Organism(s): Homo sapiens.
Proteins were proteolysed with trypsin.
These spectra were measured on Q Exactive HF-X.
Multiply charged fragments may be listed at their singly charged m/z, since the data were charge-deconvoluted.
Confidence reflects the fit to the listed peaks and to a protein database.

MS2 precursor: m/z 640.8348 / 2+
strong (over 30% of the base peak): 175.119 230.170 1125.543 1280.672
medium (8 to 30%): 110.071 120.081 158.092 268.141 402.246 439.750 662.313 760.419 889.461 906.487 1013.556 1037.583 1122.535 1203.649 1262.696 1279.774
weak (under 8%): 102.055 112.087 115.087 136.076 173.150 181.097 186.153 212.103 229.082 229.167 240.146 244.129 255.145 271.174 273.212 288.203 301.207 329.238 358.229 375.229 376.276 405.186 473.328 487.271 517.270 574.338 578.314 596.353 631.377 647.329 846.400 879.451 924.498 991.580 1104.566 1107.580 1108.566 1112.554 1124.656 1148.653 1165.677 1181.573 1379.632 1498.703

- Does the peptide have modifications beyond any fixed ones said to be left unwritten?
  Yes. To be listed: a TMT 6/10/11-plex tag on the N-terminus and carbamidomethylation on C2.

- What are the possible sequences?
  - [TMT6plex]-AC[Carbamidomethyl]SNPSFLR (confident, 99%)

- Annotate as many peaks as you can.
  112.087 = immonium R-NH3, 120.081 = immonium F, 158.092 = y1-NH3, 175.119 = y1, 230.170 = cleaved tag, 271.174 = y2-NH3, 273.212 = a1, 288.203 = y2, 301.207 = b1, 662.313 = b4, 846.400 = b6

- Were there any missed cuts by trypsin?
  It has none.

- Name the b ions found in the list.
  b1, b4 and b6.